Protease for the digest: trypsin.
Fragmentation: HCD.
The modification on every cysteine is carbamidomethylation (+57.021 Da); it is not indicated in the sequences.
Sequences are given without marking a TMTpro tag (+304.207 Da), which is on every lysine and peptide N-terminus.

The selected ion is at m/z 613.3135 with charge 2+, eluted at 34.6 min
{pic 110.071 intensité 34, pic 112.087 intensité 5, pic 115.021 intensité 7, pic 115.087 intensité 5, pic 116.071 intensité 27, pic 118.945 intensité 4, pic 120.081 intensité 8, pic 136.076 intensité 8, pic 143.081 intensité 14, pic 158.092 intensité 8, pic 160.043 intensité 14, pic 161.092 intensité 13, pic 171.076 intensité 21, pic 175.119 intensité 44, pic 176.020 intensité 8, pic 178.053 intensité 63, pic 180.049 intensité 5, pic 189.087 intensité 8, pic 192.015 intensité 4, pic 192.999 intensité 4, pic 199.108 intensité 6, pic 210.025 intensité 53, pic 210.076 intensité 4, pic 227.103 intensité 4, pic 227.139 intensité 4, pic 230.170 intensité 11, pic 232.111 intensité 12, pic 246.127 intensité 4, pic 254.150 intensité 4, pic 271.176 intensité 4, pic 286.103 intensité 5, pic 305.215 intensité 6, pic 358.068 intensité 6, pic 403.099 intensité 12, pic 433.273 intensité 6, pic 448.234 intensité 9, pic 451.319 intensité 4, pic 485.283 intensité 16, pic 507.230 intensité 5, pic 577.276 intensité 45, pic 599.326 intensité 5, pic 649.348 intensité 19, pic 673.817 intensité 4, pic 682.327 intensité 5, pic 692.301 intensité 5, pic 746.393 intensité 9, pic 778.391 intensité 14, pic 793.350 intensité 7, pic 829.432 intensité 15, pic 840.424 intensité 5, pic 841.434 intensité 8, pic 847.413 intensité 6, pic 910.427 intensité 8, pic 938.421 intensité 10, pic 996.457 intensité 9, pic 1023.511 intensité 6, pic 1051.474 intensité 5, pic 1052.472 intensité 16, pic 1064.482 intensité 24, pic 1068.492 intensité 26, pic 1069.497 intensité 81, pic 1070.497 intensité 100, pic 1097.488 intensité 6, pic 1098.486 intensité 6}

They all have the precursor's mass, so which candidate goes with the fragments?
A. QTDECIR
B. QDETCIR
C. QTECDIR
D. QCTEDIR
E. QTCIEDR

Result: A, QTDECIR. How many b and y ions match? 9 for A, 6 for B, 5 for C, 4 for D and 4 for E.

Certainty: 0.99
Assigned peaks: y1+ (175.119) | y3+ (448.234) | y4+ (577.276) | y5+ (692.301) | y6+ (793.350) | b1+ (433.273) | b3+ (649.348) | b4+ (778.391) | b5+ (938.421) | y1-NH3+ (158.092) | y2-NH3+ (271.176) | a5+ (910.427) | R-NH3 immonium (112.087) | tag ion (305.215)